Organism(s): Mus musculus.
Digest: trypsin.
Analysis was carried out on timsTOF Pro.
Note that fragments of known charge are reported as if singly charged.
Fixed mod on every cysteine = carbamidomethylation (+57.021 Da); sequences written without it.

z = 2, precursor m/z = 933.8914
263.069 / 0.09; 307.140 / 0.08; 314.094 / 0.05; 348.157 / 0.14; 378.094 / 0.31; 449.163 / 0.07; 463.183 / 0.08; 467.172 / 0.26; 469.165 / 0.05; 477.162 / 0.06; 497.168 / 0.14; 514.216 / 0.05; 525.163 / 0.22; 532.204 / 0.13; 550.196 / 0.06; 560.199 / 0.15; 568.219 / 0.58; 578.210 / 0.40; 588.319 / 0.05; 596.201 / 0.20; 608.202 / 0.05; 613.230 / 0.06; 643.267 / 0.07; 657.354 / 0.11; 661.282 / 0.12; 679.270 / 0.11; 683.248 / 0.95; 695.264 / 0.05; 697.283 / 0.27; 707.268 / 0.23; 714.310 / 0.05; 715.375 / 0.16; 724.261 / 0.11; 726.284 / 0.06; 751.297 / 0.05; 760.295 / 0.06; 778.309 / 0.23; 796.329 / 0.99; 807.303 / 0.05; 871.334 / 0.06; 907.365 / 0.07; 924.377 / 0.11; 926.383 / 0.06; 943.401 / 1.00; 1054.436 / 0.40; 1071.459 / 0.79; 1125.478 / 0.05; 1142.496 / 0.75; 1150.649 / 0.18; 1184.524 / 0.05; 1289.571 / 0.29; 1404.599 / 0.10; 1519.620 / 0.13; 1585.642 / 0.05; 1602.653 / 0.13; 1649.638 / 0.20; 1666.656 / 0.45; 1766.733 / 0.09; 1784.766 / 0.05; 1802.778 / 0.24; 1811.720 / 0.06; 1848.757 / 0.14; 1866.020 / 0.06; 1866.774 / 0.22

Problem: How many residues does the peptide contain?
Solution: Number of residues: 15.

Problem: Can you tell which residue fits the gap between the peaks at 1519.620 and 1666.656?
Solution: The peaks are 147.036 apart, matching methionine (M) with oxidation with residue mass 147.035.

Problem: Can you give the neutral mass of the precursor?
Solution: A neutral mass of 1865.768 Da follows from (m/z − 1.00728) × 2.

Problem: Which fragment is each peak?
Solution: 307.140 = y2+, 467.172 = y3+, 568.219 = y4+, 683.248 = y5+, 943.401 = y7+, 1142.496 = y9+, 1289.571 = y10+, 1404.599 = y11+, 1519.620 = y12+, 1666.656 = y13+, 348.157 = b3+, 463.183 = b4+, 578.210 = b5+, 796.329 = b7+, 924.377 = b8+, 1071.459 = b9+, 1184.524 = b10+, 449.163 = y3-H2O+, 926.383 = y7-NH3+, 1125.478 = y9-NH3+, 751.297 = y12-H2O++, 1602.653 = y13-CH4SO+, 1649.638 = y13-NH3+, 514.216 = b5-CH4SO+, 560.199 = b5-H2O+, 661.282 = b6-CH4SO+, 707.268 = b6-H2O+, 778.309 = b7-H2O+, 907.365 = b8-NH3+, 1054.436 = b9-NH3+, 1866.774 = precursor+, 263.069 = internal-M(+15.99)D, 378.094 = internal-M(+15.99)DD, 477.162 = internal-VM(+15.99)DD, 525.163 = internal-M(+15.99)DDF

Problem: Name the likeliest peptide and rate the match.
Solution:
1. TVM(+15.99)DDFAQFLDTCCK (0.99)

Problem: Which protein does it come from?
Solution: Albumin (Alb, P07724), residues 570 to 584.

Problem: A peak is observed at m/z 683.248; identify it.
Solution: The peak at m/z 683.248 is y5+: the last 5 residues (DTCCK), charge 1+.